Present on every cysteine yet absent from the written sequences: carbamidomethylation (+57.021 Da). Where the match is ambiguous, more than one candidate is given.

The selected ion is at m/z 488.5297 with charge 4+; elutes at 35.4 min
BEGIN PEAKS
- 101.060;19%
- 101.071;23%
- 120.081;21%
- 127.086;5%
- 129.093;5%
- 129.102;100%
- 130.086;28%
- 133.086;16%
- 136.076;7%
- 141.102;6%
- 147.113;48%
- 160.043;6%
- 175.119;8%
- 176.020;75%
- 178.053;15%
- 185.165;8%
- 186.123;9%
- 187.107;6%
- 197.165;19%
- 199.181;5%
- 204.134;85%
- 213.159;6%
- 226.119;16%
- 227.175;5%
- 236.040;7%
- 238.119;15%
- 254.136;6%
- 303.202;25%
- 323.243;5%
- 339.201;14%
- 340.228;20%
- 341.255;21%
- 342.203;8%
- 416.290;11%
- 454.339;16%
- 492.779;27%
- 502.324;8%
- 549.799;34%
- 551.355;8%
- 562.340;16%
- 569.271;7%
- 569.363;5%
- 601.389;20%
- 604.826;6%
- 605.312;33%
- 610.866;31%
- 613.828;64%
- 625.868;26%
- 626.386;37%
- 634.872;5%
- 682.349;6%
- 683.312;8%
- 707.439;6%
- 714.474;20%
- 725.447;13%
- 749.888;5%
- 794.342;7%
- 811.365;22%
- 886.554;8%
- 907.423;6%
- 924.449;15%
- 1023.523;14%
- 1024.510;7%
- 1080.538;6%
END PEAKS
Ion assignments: 129.102 = y1-H2O, 204.134 = y2, 613.828 = y11++, 147.113 = y1, 626.386 = b6, 549.799 = y10++, 605.312 = y11-NH3++, 130.086 = y1-NH3, 492.779 = y9++, 303.202 = y3, 101.071 = imm. Q, 341.255 = b3, 454.339 = b4, 416.290 = y4, 186.123 = y2-H2O, 551.355 = b5-H2O, 185.165 = int. VL-CO, 342.203 = int. LLD, 569.271 = int. PRAED, 187.107 = y2-NH3, 213.159 = int. VL, 604.826 = y11-H2O++, 682.349 = int. PRAEDL, 707.439 = b7-H2O, 227.175 = int. LL, 199.181 = int. LL-CO, 323.243 = b3-H2O, 569.363 = b5
First choice: KVLLDGVQNPRAEDLVGK
Confidence in the match: almost certain, 99%
PTMs: none | Chemical formula: C85H147N25O27 | Monoisotopic mass: 1950.0898 Da | Precursor mass error: -0.1 ppm | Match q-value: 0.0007 | Protein match: Complement C3 (C3, P01024) | Residues: 305-322 | Organism: Homo sapiens | Order taken from the database: K1-L3, P10-D14

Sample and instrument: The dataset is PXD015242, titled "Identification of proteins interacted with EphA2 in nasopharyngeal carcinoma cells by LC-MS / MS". The specimen is from Homo sapiens. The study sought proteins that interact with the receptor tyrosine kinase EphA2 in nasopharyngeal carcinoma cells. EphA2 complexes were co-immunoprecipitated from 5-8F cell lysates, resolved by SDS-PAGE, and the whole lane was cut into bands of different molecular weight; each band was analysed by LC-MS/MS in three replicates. The sample: strain: 5-8F nasopharyngeal carcinoma cell line; material: cell lysate; health: nasopharyngeal carcinoma; extract: anti-EphA2 co-immunoprecipitate, SDS-PAGE in-gel tryptic digest. Protease for the digest: trypsin. Measured on Q Exactive (HCD).